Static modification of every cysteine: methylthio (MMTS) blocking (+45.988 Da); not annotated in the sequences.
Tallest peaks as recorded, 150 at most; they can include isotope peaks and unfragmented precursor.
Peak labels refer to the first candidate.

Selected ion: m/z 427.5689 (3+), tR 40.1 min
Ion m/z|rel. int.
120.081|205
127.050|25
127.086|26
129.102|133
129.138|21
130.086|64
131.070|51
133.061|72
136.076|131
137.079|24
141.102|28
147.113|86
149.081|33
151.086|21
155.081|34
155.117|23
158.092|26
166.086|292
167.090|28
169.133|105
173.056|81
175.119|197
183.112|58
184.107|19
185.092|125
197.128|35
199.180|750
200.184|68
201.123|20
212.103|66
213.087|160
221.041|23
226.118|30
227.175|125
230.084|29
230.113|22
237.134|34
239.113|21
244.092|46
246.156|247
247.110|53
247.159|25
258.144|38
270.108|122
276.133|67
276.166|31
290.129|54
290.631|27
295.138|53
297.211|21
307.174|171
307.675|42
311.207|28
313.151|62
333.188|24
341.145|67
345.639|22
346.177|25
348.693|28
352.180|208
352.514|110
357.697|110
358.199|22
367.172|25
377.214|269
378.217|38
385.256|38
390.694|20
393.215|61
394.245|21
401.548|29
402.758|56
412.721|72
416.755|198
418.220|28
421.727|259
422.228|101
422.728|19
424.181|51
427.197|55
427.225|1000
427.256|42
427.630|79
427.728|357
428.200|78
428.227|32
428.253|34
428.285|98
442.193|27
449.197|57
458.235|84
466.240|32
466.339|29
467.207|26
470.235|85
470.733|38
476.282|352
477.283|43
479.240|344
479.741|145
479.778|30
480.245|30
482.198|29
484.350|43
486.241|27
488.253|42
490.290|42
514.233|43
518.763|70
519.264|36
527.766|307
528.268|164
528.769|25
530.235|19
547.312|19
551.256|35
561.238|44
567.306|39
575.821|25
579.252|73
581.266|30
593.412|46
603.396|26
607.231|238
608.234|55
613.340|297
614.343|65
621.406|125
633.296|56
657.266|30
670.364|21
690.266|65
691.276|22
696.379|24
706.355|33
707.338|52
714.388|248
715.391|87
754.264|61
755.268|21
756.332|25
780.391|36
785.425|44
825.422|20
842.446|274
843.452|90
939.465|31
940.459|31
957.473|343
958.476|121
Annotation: y1-NH3 at 158.092 | internal-DG at 173.056 | y1 at 175.119 | internal-VT-H2O at 183.112 | internal-PD-CO at 185.092 | a2 at 199.180 | a2 M+1 at 200.184 | internal-VT at 201.123 | internal-GAT-H2O at 212.103 | internal-PD at 213.087 | b2 at 227.175 | internal-GAT at 230.113 | internal-HV at 237.134 | internal-TH at 239.113 | internal-DGA at 244.092 | internal-PDG at 270.108 | y2 at 276.166 | y5(2+) at 307.174 | y5(2+) M+1 at 307.675 | internal-PDGA at 341.145 | y6-H2O(2+) at 348.693 | y10(3+) at 352.180 | y10(3+) M+1 at 352.514 | y6(2+) at 357.697 | y6(2+) M+1 at 358.199 | internal-GATH at 367.172 | y3 at 377.214 | y3 M+1 at 378.217 | y7(2+) at 393.215 | y8-H2O(2+) at 412.721 | y8(2+) at 421.727 | y8(2+) M+1 at 422.228 | y8(2+) M+2 at 422.728 | internal-PDGAT at 442.193 | y9-H2O(2+) at 470.235 | y9-H2O(2+) M+1 at 470.733 | y4 at 476.282 | y4 M+1 at 477.283 | y9(2+) at 479.240 | y9(2+) M+1 at 479.741 | y9(2+) M+2 at 480.245 | y10-H2O(2+) at 518.763 | y10-H2O(2+) M+1 at 519.264 | y10(2+) at 527.766 | y10(2+) M+1 at 528.268 | y10(2+) M+2 at 528.769 | internal-PDGATH at 579.252 | y5 at 613.340 | y5 M+1 at 614.343 | y6-H2O at 696.379 | y6 at 714.388 | y6 M+1 at 715.391 | y7 at 785.425 | y8-NH3 at 825.422 | y8 at 842.446 | y8 M+1 at 843.452 | y9-H2O at 939.465 | y9 at 957.473 | y9 M+1 at 958.476
Suggested sequence: LIPDGATHVTTR
Confidence: confident
Monoisotopic mass: 1279.6884 Da
Precursor mass error: -2.8 ppm
Bond coverage: 10 of 11
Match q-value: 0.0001
Stretches of unproven order: none

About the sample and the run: The biological source of the sample is Marchantia polymorpha. Digested with trypsin. Acquired on Orbitrap Exploris 480 with HCD.